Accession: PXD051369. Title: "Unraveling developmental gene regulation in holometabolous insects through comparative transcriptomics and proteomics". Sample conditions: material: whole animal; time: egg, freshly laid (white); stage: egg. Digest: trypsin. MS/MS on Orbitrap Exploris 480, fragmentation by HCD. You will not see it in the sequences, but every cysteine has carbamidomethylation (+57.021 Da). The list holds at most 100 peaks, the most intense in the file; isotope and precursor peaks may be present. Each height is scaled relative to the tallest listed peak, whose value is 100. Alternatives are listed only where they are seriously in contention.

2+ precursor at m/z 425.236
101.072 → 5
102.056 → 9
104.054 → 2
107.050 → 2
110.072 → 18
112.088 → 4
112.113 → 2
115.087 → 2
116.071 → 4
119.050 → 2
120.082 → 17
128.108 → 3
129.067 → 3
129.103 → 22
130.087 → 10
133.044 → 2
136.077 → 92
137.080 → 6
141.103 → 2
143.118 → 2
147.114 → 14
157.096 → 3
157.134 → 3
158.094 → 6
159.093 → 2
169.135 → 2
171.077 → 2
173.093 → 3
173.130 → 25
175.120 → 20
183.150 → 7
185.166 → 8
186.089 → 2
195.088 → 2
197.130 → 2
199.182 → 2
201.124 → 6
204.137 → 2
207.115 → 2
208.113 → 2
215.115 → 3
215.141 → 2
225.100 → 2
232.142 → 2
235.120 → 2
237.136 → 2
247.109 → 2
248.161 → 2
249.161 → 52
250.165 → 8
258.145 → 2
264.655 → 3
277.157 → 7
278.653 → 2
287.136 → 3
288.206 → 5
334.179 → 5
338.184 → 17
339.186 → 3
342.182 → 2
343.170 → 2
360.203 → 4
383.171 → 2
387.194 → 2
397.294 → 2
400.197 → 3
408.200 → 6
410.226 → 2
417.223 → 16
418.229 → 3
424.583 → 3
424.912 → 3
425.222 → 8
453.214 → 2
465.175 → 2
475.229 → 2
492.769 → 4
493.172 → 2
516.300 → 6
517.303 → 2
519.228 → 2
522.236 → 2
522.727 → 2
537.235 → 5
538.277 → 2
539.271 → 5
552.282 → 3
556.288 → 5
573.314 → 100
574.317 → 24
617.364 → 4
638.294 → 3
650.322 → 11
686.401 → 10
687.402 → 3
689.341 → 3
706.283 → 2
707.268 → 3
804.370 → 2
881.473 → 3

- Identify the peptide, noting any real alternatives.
  * YIGVGQGR 0.99

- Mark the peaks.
  573.314 is y6, 136.077 is imm Y, 249.161 is a2, 574.317 is y6 iso1, 175.120 is y1, 417.223 is y4, 686.401 is y7, 250.165 is a2 iso1, 277.157 is b2, 137.080 is imm Y iso1, 158.094 is y1-NH3, 334.179 is b3, 101.072 is imm Q, 556.288 is y6-NH3, 112.088 is imm R-NH3, 360.203 is y3, 418.229 is y4 iso1, 215.115 is y2-NH3, 687.402 is y7 iso1, 400.197 is y4-NH3, 186.089 is int. GQ, 232.142 is y2, 342.182 is int. GVGQ
Likely interfering peptide: LVQEDHVDYR (3+), giving 338.184 is y2, 453.214 is y3, 552.282 is y4, 689.341 is y5, 804.370 is y6